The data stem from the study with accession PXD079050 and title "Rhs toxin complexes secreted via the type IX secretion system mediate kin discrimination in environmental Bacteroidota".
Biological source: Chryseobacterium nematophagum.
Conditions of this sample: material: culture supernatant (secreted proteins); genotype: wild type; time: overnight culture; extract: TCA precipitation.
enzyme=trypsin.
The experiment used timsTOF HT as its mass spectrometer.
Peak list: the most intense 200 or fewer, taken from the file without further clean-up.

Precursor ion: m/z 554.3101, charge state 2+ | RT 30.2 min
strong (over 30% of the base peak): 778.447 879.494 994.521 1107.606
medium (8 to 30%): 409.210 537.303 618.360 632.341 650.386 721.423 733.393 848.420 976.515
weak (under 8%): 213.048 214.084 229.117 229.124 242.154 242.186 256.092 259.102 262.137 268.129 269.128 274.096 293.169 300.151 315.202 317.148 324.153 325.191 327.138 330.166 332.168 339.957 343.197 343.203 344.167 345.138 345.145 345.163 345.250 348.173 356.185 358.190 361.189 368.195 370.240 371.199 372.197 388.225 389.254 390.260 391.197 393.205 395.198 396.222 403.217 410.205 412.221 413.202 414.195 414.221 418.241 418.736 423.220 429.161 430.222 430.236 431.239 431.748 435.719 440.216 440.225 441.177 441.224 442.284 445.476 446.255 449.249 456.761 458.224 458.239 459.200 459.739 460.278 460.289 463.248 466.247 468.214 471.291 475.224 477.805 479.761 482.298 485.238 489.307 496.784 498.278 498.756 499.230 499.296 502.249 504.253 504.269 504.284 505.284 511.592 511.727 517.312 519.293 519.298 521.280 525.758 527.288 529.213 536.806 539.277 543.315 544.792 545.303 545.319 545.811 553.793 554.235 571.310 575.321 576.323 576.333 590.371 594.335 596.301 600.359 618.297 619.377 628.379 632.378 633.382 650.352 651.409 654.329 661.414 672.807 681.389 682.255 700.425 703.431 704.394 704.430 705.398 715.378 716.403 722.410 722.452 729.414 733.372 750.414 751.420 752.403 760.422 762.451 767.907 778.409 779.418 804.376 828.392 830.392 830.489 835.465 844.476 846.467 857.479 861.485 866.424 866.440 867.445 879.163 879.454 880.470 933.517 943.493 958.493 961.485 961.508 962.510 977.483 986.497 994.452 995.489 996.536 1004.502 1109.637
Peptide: IDTGALKFDK 99%
PTMs: none | Elemental formula: C50H82N12O16 | Calculated mass: 1106.5972 Da | Precursor mass error: +7.6 ppm | Order not fixed by the main ion series: none
Peak annotations:
229.117 → b(2)
242.186 → internal LK
262.137 → y(2)
330.166 → b(3)
343.197 → internal TGAL
345.138 → internal DTGA
389.254 → internal LKF
390.260 → internal LKF isotope
391.197 → y(3)-H2O
409.210 → y(3)
431.239 → y(8)-H2O++
440.216 → b(5)-H2O
458.224 → b(5)
460.289 → internal ALKF
504.284 → internal LKFD
519.293 → y(4)-H2O
537.303 → y(4)
543.315 → a(6)
545.303 → parent-H2O++
571.310 → b(6)
632.378 → y(5)-H2O
650.386 → y(5)
681.389 → b(7)-H2O
704.394 → y(6)-NH3
705.398 → y(6)-NH3 isotope
721.423 → y(6)
778.447 → y(7)
846.467 → b(8)
861.485 → y(8)-H2O
879.494 → y(8)
943.493 → b(9)-H2O
961.508 → b(9)
962.510 → b(9) isotope
976.515 → y(9)-H2O
977.483 → y(9)-NH3
994.521 → y(9)
1107.606 → parent